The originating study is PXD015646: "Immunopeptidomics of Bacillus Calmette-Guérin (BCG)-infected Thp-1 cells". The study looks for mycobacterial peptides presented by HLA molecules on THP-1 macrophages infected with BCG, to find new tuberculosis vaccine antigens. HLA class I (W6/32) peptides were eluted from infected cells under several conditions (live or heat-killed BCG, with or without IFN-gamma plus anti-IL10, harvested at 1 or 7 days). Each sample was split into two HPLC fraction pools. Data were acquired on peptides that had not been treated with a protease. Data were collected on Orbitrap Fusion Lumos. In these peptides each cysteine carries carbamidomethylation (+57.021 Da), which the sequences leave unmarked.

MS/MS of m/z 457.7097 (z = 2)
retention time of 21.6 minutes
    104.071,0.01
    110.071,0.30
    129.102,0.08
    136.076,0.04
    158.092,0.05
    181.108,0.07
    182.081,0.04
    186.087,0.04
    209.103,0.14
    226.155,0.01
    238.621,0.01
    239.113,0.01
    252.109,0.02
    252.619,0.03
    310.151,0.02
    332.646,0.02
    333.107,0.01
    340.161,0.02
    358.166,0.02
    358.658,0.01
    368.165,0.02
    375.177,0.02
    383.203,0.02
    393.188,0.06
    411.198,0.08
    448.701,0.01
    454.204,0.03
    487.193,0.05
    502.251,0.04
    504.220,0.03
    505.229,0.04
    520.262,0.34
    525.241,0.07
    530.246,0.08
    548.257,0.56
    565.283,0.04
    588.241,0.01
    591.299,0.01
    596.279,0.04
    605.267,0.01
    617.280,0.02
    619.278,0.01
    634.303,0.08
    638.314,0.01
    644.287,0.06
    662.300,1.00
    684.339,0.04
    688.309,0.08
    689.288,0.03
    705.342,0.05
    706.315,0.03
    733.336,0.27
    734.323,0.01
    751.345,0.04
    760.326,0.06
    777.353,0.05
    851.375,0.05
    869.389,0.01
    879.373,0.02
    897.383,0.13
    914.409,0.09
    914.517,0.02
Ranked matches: {"HATTHNAY": "almost certain"}
Modifications: none
Precursor error: +0.7 ppm
Intensity explained: 82%
Backbone bonds with an ion: 7 of 7
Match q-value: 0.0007
Precursor neutral mass: 913.405 Da
Residues whose order the peaks leave open: none
Marked peaks: 110.071 = immonium H | 136.076 = immonium Y | 158.092 = internal NA-CO | 181.108 = a2 | 182.081 = y1 | 186.087 = internal NA | 209.103 = b2 | 239.113 = internal TH | 252.109 = internal HN | 310.151 = b3 | 340.161 = internal TTH | 358.166 = b7-H2O²⁺ | 358.658 = b7-NH3²⁺ | 383.203 = a4 | 393.188 = b4-H2O | 411.198 = b4 | 448.701 = precursor-H2O²⁺ | 454.204 = internal TTHN | 487.193 = y4-NH3 | 504.220 = y4 | 520.262 = a5 | 530.246 = b5-H2O | 548.257 = b5 | 588.241 = y5-NH3 | 605.267 = y5 | 634.303 = a6 | 644.287 = b6-H2O | 662.300 = b6 | 688.309 = y6-H2O | 689.288 = y6-NH3 | 705.342 = a7 | 706.315 = y6 | 733.336 = b7 | 760.326 = y7-NH3 | 777.353 = y7 | 914.409 = precursor